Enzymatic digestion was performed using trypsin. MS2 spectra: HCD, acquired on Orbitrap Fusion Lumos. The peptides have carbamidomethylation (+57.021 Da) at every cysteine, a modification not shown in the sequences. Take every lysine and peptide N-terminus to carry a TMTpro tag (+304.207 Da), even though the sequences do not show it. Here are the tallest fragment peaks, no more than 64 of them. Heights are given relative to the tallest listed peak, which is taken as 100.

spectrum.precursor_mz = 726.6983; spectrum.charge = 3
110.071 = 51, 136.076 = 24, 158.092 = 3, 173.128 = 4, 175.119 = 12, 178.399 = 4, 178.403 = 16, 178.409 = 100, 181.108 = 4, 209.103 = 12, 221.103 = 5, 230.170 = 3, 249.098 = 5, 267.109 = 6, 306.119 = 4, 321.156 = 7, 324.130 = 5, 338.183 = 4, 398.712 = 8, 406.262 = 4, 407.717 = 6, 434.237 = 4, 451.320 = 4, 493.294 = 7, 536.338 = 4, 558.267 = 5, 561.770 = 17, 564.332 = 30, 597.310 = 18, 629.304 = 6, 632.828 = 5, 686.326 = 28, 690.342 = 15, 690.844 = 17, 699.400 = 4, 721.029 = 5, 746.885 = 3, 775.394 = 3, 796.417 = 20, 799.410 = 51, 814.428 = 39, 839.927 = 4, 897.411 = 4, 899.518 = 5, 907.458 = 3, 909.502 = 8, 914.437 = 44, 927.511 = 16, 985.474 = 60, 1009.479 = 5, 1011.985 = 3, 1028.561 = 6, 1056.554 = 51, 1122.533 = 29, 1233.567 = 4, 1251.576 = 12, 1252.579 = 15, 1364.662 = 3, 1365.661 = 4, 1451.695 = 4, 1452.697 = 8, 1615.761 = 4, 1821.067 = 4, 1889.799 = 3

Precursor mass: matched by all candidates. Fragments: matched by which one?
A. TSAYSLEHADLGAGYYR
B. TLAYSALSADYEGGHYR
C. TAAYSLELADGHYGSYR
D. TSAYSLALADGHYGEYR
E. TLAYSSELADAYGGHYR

Answer: A (TSAYSLEHADLGAGYYR). b and y ions with a match: 24 for A, 3 for B, 4 for C, 10 for D and 8 for E.

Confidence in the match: 0.99
What each peak is: {"110.071": "H immonium", "136.076": "Y immonium", "158.092": "y1-17", "175.119": "y1", "181.108": "internal HA-28", "209.103": "internal HA", "249.098": "internal EH-18", "267.109": "internal EH", "321.156": "y2-17", "324.130": "internal HAD", "338.183": "y2", "406.262": "b1", "493.294": "b2", "536.338": "a3", "558.267": "y4", "561.770": "y10^2", "564.332": "b3", "597.310": "b8^2", "629.304": "y5", "632.828": "b9^2", "686.326": "y6", "690.342": "b10^2", "690.844": "b10^2+i", "721.029": "parent-17^3", "746.885": "b11^2", "775.394": "b12^2", "796.417": "b5-18", "799.410": "y7", "814.428": "b5", "897.411": "y8-17", "899.518": "a6", "909.502": "b6-18", "914.437": "y8", "927.511": "b6", "985.474": "y9", "1028.561": "a7", "1056.554": "b7", "1122.533": "y10", "1233.567": "y11-18", "1251.576": "y11", "1252.579": "y11+i", "1364.662": "y12", "1365.661": "y12+i", "1451.695": "y13"}